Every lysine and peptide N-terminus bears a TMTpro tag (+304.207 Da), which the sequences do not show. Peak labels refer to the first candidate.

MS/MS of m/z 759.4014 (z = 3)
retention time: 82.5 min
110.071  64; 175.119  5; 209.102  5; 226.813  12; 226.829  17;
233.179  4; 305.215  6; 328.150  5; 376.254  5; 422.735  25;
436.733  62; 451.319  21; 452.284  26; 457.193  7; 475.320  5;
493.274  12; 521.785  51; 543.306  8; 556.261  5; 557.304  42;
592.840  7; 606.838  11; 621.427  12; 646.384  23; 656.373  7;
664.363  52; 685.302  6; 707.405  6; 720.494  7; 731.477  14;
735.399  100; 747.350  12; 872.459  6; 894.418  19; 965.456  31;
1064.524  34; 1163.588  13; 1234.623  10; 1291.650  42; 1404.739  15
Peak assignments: 110.071: immonium H, 175.119: y1, 209.102: int AH, 305.215: cleaved tag, 436.733: b5^2, 452.284: b1, 493.274: b6^2, 521.785: b7^2, 557.304: b8^2, 606.838: b9^2, 656.373: b10^2, 664.363: b3, 707.405: a4, 735.399: b4, 747.350: y6, 872.459: b5, 894.418: y7, 965.456: y8, 1064.524: y9, 1163.588: y10, 1234.623: y11, 1291.650: y12, 1404.739: y13
Top candidate: FPDAHLGAVVAFGNNTWR [99%]
Modifications: only the fixed ones; Chemical formula: C99[13C]7H155N27[15N]2O27; Precursor error: +0.0 ppm; Bonds covered: 12 of 17; Measured neutral mass: 2275.182 Da; Order not fixed by the main ion series: P2-D3, G13-W17

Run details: Proteolytic enzyme: trypsin. MS instrument: Orbitrap Fusion Lumos.